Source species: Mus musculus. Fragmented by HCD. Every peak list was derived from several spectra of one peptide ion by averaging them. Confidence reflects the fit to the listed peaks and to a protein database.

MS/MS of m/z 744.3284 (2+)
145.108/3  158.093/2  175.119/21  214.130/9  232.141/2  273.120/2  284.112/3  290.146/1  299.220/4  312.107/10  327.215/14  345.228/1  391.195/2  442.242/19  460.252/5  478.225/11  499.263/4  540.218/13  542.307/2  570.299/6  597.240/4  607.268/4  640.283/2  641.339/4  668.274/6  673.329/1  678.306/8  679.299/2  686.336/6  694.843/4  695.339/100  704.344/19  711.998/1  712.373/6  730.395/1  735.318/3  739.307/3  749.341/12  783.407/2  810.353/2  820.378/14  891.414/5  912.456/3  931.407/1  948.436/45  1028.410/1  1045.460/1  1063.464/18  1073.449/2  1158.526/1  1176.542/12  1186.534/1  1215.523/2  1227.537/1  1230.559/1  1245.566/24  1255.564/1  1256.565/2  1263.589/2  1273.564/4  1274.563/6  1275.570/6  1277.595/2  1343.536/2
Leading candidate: [iTRAQ4plex]-S[Phospho]LDGAAAAESTDR, almost certain
Formula: C53[13C]3H95N17[15N]O27P; Monoisotopic mass: 1486.6423 Da; Share of listed intensity explained: 76%; Protein: Protein 4.1 (Epb41, P48193); Taxon: Mus musculus
Assignments: tag ion at 145.108 | y(1)-NH3 at 158.093 | y(1) at 175.119 | y(2)-NH3 at 273.120 | a(1) at 284.112 | y(2) at 290.146 | b(1) at 312.107 | b(2)-H3PO4 at 327.215 | y(3) at 391.195 | b(3)-H3PO4 at 442.242 | y(4) at 478.225 | b(4)-H3PO4 at 499.263 | b(3) at 540.218 | b(5)-H3PO4 at 570.299 | b(4) at 597.240 | y(5) at 607.268 | a(5) at 640.283 | b(6)-H3PO4 at 641.339 | b(5) at 668.274 | y(6) at 678.306 | y(6) iso1 at 679.299 | prec-H3PO4^2+ at 695.339 | b(7)-H3PO4 at 712.373 | prec-H2O^2+ at 735.318 | b(6) at 739.307 | y(7) at 749.341 | b(8)-H3PO4 at 783.407 | b(7) at 810.353 | y(8) at 820.378 | y(9) at 891.414 | b(9)-H3PO4 at 912.456 | y(10)-NH3 at 931.407 | y(10) at 948.436 | y(11)-H2O at 1045.460 | y(11) at 1063.464 | y(12)-H2O at 1158.526 | y(12) at 1176.542